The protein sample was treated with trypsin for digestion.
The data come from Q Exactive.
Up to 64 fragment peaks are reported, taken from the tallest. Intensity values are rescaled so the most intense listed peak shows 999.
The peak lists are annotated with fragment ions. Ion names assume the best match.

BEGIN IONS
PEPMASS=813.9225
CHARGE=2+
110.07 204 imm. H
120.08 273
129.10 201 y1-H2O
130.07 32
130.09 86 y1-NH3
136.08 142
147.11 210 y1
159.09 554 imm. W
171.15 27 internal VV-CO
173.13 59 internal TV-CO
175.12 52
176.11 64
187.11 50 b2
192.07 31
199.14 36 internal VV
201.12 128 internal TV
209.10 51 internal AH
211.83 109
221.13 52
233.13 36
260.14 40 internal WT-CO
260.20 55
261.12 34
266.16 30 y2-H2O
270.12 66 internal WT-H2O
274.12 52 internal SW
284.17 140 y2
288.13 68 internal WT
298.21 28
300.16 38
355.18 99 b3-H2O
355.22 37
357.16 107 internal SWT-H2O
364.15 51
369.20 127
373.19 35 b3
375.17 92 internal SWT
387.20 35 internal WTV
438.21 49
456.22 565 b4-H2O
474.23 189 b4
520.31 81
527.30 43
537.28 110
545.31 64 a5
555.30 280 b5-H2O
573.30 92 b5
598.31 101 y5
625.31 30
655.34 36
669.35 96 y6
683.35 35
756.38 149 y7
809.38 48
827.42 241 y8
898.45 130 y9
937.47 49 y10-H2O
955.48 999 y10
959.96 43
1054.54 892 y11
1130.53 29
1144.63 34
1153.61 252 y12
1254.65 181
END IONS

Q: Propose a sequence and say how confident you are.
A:
- VSWTVVGAASAGWAHK (prob. 99%)

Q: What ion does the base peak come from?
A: It is y10 at m/z 955.48: the last 10 residues (GAASAGWAHK), charge 1+.

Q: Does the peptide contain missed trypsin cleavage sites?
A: The peptide contains none.

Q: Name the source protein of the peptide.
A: Aminopeptidase AmpS (ampS, P39762), residues 140 to 155.